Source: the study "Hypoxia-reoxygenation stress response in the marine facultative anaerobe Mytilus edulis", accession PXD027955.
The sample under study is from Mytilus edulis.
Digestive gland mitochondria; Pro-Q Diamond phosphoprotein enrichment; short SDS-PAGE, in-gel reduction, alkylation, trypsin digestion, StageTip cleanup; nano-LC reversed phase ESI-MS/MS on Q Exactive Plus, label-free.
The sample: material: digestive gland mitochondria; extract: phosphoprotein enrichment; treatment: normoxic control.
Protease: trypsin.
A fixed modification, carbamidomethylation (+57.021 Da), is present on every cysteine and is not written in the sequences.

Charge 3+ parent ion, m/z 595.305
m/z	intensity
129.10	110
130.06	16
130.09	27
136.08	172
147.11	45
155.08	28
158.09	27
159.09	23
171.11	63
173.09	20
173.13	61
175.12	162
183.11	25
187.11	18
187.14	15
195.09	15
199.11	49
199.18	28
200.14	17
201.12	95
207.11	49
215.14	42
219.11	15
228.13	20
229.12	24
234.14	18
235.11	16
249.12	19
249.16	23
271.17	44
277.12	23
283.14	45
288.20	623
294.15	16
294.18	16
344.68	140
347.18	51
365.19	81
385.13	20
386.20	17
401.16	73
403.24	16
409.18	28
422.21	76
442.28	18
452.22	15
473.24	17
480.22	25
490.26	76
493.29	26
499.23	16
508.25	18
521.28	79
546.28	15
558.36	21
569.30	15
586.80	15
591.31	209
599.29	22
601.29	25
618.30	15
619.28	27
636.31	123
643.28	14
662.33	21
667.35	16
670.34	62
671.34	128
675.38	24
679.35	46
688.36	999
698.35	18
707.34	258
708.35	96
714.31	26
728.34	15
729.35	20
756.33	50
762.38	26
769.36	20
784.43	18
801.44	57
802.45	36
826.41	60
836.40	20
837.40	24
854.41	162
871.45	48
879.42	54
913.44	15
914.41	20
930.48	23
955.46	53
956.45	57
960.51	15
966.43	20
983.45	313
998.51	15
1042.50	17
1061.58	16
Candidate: NLHGVDAFEIPTSDLR (prob. 0.99)
Mods: none
Formula: C78H122N22O26
Monoisotopic mass: 1782.8901 Da
Matched intensity: 72%
Bond coverage: 14 of 15
Neutral mass: 1782.893 Da
Stretches of unproven order: N1-L2
Matched peaks: 158.09 = y1-NH3, 171.11 = int(PT-CO), 175.12 = y1, 195.09 = int(HG), 199.11 = int(PT), 200.14 = a2, 201.12 = int(DL-CO), 219.11 = int(AF), 228.13 = b2, 229.12 = int(DL), 249.12 = int(FE-CO), 271.17 = y2-NH3, 277.12 = int(FE), 288.20 = y2, 294.15 = int(HGV), 344.68 = y6++, 347.18 = b3-H2O, 365.19 = b3, 386.20 = y3-NH3, 401.16 = int(PTSD), 403.24 = y3, 409.18 = int(HGVD), 422.21 = b4, 473.24 = y4-NH3, 490.26 = y4, 493.29 = a5, 521.28 = b5, 591.31 = y5, 618.30 = b6-H2O, 619.28 = b6-NH3, 636.31 = b6, 670.34 = y6-H2O, 671.34 = y6-NH3, 679.35 = a7, 688.36 = y6, 707.34 = b7, 801.44 = y7, 826.41 = y15-H2O++, 836.40 = b8-H2O, 854.41 = b8, 930.48 = y8, 955.46 = a9, 966.43 = b9-NH3, 983.45 = b9